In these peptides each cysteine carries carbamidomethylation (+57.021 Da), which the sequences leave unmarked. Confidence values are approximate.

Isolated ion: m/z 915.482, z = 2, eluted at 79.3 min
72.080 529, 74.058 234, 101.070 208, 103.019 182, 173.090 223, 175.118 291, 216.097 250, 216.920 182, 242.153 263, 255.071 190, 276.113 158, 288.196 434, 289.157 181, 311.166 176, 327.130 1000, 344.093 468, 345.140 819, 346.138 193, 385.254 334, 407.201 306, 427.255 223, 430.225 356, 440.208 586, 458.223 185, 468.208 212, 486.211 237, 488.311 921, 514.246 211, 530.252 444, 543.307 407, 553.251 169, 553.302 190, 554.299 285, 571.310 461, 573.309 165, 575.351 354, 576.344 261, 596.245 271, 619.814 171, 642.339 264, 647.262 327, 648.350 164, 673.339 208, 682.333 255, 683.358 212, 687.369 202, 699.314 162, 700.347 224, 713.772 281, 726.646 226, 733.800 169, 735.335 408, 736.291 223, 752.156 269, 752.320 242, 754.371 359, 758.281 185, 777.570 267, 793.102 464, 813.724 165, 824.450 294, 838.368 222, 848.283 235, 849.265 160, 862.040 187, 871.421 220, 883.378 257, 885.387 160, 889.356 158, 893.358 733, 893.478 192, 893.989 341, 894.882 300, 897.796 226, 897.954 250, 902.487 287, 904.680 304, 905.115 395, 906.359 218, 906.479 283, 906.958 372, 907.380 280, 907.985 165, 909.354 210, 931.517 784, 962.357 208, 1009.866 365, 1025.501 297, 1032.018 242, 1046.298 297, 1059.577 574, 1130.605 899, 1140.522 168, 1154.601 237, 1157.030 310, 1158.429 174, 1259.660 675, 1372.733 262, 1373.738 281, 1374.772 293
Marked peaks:
mz,ion
72.080,imm. V
74.058,imm. T
101.070,imm. Q
175.118,y1
327.130,b3-H2O
345.140,b3
427.255,ILEA internal
440.208,b4-H2O
458.223,b4
488.311,y4
553.302,b5-H2O
571.310,b5
575.351,y5
682.333,b6-H2O
700.347,b6
754.371,b7-NH3
906.479,precursor-H2O^2
906.958,precursor-NH3^2
931.517,y9
1059.577,y10
1130.605,y11
1259.660,y12
1372.733,y13
1373.738,y13+i
Proposed peptide: Q[Deamidated]SQILEAQGDAISTVLR (prob. 60%); alternatively QSQ[Deamidated]ILEAQGDAISTVLR (prob. 40%)
Species: Haloferax mediterranei

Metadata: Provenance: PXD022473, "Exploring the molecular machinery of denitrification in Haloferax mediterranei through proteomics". The sample was taken from Haloferax mediterranei ATCC 33500. Membrane pellet solubilised with Triton X-100, enriched by DEAE-Sepharose then Q-Sepharose; TCA precipitation, reduction, alkylation, trypsin in-solution digestion, C18 desalting; Agilent 1290 LC with AdvanceBio peptide mapping column, 6550 QTOF, positive ESI, Auto MS/MS top 20. Sample details: strain: R-4 (ATCC 33500); material: membrane fraction (detergent micelles); genotype: wild type; treatment: anaerobic with 50 mM nitrate (denitrifying); time: 6 days anaerobic incubation; medium: 20% salt water with 0.5% yeast extract; extract: Triton X-100 solubilised membrane proteins; method: reversed-phase peptide LC, positive ESI QTOF, Auto MS/MS. Peptides were produced with trypsin as the protease. For these spectra the fragmentation method was CID.